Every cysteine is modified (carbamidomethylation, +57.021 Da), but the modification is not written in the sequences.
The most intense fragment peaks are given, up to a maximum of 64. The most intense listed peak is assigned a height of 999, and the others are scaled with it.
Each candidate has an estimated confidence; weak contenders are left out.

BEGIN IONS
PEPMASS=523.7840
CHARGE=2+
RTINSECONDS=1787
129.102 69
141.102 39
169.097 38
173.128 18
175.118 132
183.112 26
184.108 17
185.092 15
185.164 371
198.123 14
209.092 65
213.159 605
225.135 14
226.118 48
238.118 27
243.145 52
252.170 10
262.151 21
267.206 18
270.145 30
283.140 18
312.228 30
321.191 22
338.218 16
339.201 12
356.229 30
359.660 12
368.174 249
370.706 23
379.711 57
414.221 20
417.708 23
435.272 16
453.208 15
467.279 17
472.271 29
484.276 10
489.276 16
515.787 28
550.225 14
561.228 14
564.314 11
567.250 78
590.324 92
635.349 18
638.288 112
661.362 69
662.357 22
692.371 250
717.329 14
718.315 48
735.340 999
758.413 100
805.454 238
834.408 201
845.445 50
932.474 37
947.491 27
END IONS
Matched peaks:
* 735.340 = y6
* 213.159 = b2
* 185.164 = a2
* 368.174 = y6(2+)
* 834.408 = y7
* 175.118 = y1
* 638.288 = y5
* 567.250 = y4
* 718.315 = y6-17
* 141.102 = PA-28 internal
* 169.097 = PA internal
* 312.228 = b3
* 947.491 = y8
* 417.708 = y7(2+)
* 283.140 = PAN internal
* 453.208 = y3
* 717.329 = y6-18
* 550.225 = y4-17
* 561.228 = PANYD internal
* 359.660 = y6-17(2+)
Best candidate: VLVPANYDR, confident
PTMs: none
Error: -2.1 ppm
Backbone bonds with an ion: 7 of 8
From protein: NADH-quinone oxidoreductase subunit I (nuoI, A5FKJ9)
Neutral mass: 1045.553 Da
Order not shown by the fragments: Y7-D8
Probable co-eluting peptide: LSSPATLNSR, 2+, precursor 523.28. Ions: y2 262.151, y4 489.276, y5 590.324, y6 661.362, y7 758.413, y8 845.445, y9 932.474

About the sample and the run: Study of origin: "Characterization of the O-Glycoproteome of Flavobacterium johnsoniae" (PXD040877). Organism of origin: Flavobacterium johnsoniae UW101. Conditions of this sample: strain: UW101; extract: SDS-PAGE gel bands, trypsin digest. Proteins were proteolysed with trypsin. Acquired on Orbitrap Fusion Lumos.